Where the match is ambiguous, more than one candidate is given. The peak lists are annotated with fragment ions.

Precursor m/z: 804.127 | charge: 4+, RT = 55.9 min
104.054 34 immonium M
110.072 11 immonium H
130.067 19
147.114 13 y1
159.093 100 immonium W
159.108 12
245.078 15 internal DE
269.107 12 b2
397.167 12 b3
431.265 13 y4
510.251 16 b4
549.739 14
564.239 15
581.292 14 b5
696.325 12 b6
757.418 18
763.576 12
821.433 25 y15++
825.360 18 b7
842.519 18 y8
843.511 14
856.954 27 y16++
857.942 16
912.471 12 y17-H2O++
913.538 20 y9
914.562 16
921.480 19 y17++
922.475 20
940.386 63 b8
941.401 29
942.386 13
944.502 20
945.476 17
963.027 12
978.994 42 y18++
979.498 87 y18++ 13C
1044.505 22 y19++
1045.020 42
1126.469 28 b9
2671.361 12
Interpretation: MHQLADEDWMDEAEDFSHLAGQLLNAVK, 99%
PTMs: none; Calculated mass: 3212.4543 Da; Matched intensity: 68%; Bonds covered: 16 of 27; Neutral mass: 3212.479 Da; Order taken from the database: M1-H2, E14-L19, G21-L24, N25-V27

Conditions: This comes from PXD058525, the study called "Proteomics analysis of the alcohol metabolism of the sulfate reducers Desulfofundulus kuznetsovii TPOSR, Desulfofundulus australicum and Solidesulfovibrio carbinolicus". The sample: material: cells; genotype: wild type; treatment: electron donor: methanol; dose: 20 mM; medium: sulfate basal medium with cobalt and vitamin B12; time: mid-exponential phase. The proteins had been digested by trypsin. Recorded with HCD fragmentation (instrument: Orbitrap Exploris 480).